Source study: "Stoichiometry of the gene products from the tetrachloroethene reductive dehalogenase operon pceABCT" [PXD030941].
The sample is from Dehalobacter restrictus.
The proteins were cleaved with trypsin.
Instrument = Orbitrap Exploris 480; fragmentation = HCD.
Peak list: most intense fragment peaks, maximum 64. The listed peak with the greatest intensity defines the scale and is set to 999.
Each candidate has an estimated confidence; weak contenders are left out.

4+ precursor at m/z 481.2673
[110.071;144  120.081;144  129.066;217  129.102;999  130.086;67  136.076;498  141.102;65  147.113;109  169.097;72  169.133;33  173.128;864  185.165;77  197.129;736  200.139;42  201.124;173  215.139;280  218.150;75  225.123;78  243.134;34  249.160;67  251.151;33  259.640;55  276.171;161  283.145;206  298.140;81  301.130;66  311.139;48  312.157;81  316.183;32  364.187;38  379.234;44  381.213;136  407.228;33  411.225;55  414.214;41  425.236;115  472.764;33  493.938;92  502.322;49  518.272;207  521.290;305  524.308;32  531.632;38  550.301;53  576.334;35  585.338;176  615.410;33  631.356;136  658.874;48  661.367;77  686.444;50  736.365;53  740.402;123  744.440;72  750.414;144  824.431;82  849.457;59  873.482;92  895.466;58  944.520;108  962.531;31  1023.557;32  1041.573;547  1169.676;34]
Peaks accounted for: 147.113 is y1 +K; 218.150 is y2 +A; 381.213 is y3 +Y; 518.272 is y4 +H; 259.640 is y4^2+; 631.356 is y5 +L; 316.183 is y5^2+; 744.440 is y6 +I; 873.482 is y7 +E; 944.520 is y8 +A; 472.764 is y8^2+; 1041.573 is y9 +P; 521.290 is y9^2+; 1169.676 is y10 +K; 585.338 is y10^2+; 658.874 is y11^2+ +F; 740.402 is y12^2+ +Y; 493.938 is y12^3+; 531.632 is y13^3+ +L; 243.134 is b2 +EI; 129.102 is y1-H2O; 130.086 is y1-NH3; 200.139 is y2-H2O; 201.124 is y2-NH3; 364.187 is y3-NH3; 1023.557 is y9-H2O; 576.334 is y10-H2O^2+; 225.123 is b2-H2O; 312.157 is b3-H2O; 425.236 is b4-H2O; 215.139 is a2; 141.102 is int. PA-CO; 169.097 is int. PA; 251.151 is int. LH; 276.171 is int. FK; 283.145 is int. YF-CO; 298.140 is int. PAE; 301.130 is int. HY; 311.139 is int. YF; 411.225 is int. PAEI; 414.214 is int. LHY; 524.308 is int. PAEIL; 661.367 is int. PAEILH; 110.071 is imm(H); 120.081 is imm(F); 136.076 is imm(Y)
Peptide candidates:
1. EISLYFKPAEILHYAK (confident, 99%)
PTMs: none | Calculated monoisotopic mass: 1921.0349 Da | Cleavages seen: 14 of 15 | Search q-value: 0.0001 | Source protein: Nucleoside diphosphate kinase (ndk, A0A857DFB3) | Order taken from the database: E1-I2